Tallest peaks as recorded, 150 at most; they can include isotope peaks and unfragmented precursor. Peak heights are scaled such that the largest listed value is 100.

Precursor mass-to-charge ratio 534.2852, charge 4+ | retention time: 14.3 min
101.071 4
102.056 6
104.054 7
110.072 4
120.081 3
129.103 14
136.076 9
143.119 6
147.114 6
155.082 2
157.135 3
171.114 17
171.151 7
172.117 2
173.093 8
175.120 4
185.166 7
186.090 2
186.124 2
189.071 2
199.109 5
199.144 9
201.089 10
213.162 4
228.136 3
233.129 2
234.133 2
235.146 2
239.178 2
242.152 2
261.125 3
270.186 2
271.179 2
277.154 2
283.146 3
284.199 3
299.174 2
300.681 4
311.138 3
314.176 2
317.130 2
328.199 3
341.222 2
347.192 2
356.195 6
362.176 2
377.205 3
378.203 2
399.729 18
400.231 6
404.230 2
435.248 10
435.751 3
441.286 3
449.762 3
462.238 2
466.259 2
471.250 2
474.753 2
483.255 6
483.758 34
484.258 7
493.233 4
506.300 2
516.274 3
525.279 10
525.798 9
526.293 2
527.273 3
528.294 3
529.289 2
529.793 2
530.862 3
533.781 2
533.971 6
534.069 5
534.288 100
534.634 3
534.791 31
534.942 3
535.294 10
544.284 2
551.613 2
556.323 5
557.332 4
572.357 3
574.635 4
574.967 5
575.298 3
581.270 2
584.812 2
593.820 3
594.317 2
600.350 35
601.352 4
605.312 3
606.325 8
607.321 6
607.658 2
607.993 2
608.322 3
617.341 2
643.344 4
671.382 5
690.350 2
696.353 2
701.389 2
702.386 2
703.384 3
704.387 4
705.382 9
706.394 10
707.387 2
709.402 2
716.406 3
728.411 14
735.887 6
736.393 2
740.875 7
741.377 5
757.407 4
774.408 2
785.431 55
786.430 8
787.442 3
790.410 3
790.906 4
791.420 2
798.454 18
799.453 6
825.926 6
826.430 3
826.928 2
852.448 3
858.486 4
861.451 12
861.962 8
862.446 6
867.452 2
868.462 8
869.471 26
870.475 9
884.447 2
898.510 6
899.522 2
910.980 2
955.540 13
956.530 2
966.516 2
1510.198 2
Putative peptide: AELVAAVAEKTDMSKKDAEK (fairly high, 90%)
PTMs: none
Mass error: +6.1 ppm
Intensity explained: 24%
Neutral mass: 2133.112 Da
Stretches of unproven order: A1-E2, A8-D17, A18-E19
Annotation: 102.056 is immonium E, 104.054 is immonium M, 129.103 is y1-H2O, 147.114 is y1, 173.093 is a2, 201.089 is b2, 314.176 is b3, 347.192 is y3, 527.273 is y14+++, 529.793 is precursor-H2O++++, 534.288 is precursor++++, 574.635 is y16+++, 574.967 is y16+++ 13C, 575.298 is y16+++ 13C2, 696.353 is y12-H2O++, 701.389 is y6-NH3, 740.875 is y13++, 741.377 is y13++ 13C, 790.410 is y14++, 790.906 is y14++ 13C, 825.926 is y15++, 826.430 is y15++ 13C, 826.928 is y15++ 13C2, 852.448 is y16-H2O++, 861.451 is y16++, 910.980 is y17++
Likely also present: IGIGGAPVTQR (2+, m/z 534.81): 171.114 is b2, 175.120 is y1, 284.199 is b3, 341.222 is b4, 404.230 is y3, 600.350 is y5, 728.411 is y7, 785.431 is y8, 955.540 is y10

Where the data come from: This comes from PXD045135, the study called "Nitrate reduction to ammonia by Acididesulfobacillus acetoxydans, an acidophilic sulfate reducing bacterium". Organism of origin: Acididesulfobacillus acetoxydans. Experimental condition: strain: DSM 29876; material: cells; medium: anoxic basal medium with glycerol and yeast extract; time: mid-exponential phase; treatment: nitrate as electron acceptor (20 mM nitrate). Proteolytic enzyme: trypsin. Spectra were recorded on Orbitrap Exploris 480 using HCD fragmentation.